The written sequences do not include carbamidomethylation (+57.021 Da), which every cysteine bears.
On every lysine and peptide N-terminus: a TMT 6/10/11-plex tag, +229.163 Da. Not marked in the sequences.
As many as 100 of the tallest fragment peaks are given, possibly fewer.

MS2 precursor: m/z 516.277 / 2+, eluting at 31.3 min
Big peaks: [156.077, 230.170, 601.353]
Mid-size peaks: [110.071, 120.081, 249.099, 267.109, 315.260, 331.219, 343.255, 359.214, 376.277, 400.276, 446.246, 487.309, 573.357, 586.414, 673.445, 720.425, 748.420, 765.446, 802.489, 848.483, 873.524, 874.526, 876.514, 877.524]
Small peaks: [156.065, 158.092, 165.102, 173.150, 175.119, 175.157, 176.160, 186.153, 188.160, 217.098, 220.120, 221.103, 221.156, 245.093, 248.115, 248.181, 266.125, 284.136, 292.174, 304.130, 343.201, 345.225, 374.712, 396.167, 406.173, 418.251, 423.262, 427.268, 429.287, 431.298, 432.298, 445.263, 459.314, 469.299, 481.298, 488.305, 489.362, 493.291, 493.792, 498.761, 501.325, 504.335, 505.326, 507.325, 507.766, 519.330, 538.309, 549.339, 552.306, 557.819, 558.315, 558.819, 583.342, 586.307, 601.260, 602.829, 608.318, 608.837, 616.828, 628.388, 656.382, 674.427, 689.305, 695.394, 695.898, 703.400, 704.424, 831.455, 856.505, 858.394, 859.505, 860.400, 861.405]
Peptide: IGSNFQH
Posterior probability: 95%
Modifications: only the fixed ones
Elemental formula: C43[13C]4H71N12[15N]O13
Calculated mass: 1030.5399 Da
Matched intensity: 49%
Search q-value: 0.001
Neutral mass: 1030.539 Da
Termini: one end was not made by the enzyme
What each peak is: 156.077 is y1, 284.136 is y2, 689.305 is y6, 343.255 is b1, 400.276 is b2, 487.309 is b3, 601.353 is b4, 748.420 is b5, 266.125 is y2-H2O, 267.109 is y2-NH3, 469.299 is b3-H2O, 583.342 is b4-H2O, 315.260 is a1, 459.314 is a3, 573.357 is a4, 720.425 is a5, 507.766 is parent-NH3^2+, 406.173 is internal GSNF, 110.071 is imm(H), 120.081 is imm(F), 230.170 is cleaved tag

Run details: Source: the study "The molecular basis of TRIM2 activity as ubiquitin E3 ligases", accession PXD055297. Species listed for the study: Homo sapiens and Mus musculus. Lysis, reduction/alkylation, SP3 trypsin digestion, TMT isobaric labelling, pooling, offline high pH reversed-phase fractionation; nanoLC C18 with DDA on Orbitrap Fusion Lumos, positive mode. The sample: method: TMT isobaric labelling, high pH reversed-phase fractionation, nanoLC-MS/MS DDA; fraction: fraction 10. Enzymatic digestion was performed using trypsin. Precursor fragmentation: HCD.